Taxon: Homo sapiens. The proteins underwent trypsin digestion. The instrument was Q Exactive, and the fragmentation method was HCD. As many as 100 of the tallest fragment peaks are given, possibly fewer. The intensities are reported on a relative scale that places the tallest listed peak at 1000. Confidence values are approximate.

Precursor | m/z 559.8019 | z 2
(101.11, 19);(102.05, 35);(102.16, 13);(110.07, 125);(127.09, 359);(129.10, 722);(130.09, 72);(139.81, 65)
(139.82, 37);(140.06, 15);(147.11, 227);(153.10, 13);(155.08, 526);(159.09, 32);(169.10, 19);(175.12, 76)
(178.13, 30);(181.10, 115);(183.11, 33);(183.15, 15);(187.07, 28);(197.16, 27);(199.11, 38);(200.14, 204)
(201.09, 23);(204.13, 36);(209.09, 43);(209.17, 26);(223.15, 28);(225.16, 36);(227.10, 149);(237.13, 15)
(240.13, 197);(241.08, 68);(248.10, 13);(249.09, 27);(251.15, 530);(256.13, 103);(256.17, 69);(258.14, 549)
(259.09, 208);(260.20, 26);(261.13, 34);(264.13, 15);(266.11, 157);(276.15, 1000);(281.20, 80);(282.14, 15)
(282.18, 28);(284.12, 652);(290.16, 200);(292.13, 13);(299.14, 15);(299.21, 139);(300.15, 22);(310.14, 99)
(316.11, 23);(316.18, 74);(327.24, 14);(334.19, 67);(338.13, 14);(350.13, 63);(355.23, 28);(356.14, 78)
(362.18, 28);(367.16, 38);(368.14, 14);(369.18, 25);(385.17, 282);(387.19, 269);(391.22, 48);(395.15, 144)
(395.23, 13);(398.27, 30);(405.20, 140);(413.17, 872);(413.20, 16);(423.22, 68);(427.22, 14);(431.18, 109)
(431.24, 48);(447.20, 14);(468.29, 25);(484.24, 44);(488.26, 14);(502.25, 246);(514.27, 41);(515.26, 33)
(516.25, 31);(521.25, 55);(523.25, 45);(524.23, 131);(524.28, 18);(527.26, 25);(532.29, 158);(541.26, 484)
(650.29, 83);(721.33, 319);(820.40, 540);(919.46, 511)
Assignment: AKVVAEQMSR
Conf.: very high
Calculated monoisotopic mass: 1117.5914 Da; Error: -1.9 ppm; Matched intensity: 17%; Bonds covered: 7 of 9; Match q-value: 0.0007; Source protein: Microtubule-actin cross-linking factor 1, isoforms 1/2/3/4/5 (MACF1, Q9UPN3); Species: Homo sapiens; Residues whose order the peaks leave open: Q7-S9
Peak annotations:
ion	m/z
imm K	101.11
imm E	102.05
y1	175.12
b2-NH3	183.11
b2	200.14
b3-H2O	281.20
b3-NH3	282.18
b3	299.21
b4	398.27
y4	521.25
y9 2+	524.28
y5	650.29
y6	721.33
y7	820.40
y8	919.46